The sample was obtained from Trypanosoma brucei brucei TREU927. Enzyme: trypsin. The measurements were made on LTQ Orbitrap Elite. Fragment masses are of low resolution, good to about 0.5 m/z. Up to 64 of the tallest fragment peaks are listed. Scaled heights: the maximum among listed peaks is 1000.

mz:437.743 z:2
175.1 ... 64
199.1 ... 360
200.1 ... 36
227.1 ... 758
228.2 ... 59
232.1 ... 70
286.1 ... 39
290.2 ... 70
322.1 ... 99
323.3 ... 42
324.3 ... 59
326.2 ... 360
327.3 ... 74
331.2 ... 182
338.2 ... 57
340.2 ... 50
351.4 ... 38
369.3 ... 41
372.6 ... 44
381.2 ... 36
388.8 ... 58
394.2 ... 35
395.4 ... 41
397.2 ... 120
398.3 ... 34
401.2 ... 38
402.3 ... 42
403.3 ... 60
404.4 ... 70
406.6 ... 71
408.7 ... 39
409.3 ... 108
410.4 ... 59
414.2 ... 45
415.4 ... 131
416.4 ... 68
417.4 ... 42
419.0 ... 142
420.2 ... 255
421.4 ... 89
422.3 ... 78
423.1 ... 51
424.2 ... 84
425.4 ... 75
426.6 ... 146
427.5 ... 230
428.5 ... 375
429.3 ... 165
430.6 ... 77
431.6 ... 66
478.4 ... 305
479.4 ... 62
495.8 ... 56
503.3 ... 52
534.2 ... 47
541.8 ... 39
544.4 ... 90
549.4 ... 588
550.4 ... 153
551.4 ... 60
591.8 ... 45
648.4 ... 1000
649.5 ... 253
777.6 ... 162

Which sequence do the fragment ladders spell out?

Precursor m/z = 437.743, charge = 2+, neutral mass = 873.471 Da.

y ladder (C-terminus first), start = water + proton (19.018):
y1 175.1: +156.1 = R
y2 232.1: +57.0 = G
y3 331.2: +99.1 = V
y4 478.4: +147.2 = F
y5 549.4: +71.0 = A
y6 648.4: +99.0 = V
y7 777.6: +129.2 = E
End of the y ladder to MH+: 96.9 = P

b series, read from the N-terminus, beginning at a proton (1.007):
b2 227.1: +226.1 = possibly E + P, or L/I + L/I
b3 326.2: +99.1 = V
b4 397.2: +71.0 = A
b5 544.4: +147.2 = F
Mass difference, last b ion to MH+ minus H2O: 312.1 = a mass that would fit R + R

This spectrum was matched to PEVAFVGR, which has a computed mass of 873.471 Da.

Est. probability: 0.99
Interpreted peaks: 175.1: y(1); 232.1: y(2); 331.2: y(3); 478.4: y(4); 549.4: y(5); 648.4: y(6); 777.6: y(7); 227.1: b(2); 326.2: b(3); 397.2: b(4); 544.4: b(5); 199.1: a(2); 369.3: a(4); 428.5: precursor-H2O 2+; 398.3: b(4) isotope; 479.4: y(4) isotope; 550.4: y(5) isotope; 649.5: y(6) isotope